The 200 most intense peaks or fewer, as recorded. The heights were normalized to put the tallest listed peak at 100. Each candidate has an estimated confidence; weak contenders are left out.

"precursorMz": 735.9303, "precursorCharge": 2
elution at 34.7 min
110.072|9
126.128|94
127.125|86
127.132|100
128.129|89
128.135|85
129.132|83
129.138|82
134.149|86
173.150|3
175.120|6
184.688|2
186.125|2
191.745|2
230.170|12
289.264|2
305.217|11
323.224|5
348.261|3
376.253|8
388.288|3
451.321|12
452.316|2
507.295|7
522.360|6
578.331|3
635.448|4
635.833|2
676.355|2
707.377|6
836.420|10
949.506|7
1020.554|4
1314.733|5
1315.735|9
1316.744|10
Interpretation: (+304.21)-AMAEELAK(+304.21), 99%
PTMs: a TMTpro tag on the N-terminus and a TMTpro tag on K8; Molecular formula: C52[13C]14H113N11[15N]4O19S; Bond coverage: 7 of 7; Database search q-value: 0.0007; Protein match: FAST kinase domain-containing protein 4 (Tbrg4, Q91YM4); Protein positions: 623-630
Annotation:
126.13 → reporter ion
127.13 → reporter ion
127.13 → reporter ion
128.13 → reporter ion
128.14 → reporter ion
129.13 → reporter ion
129.14 → reporter ion
134.15 → reporter ion
305.22 → tag ion
348.26 → a1
376.25 → b1
451.32 → y1
507.30 → b2
522.36 → y2
578.33 → b3
635.45 → y3
707.38 → b4
836.42 → b5
949.51 → b6

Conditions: organism=Mus musculus. Conditions of this sample: material: medial prefrontal cortex. The protease used was trypsin. The measurements were made on Orbitrap Fusion Lumos.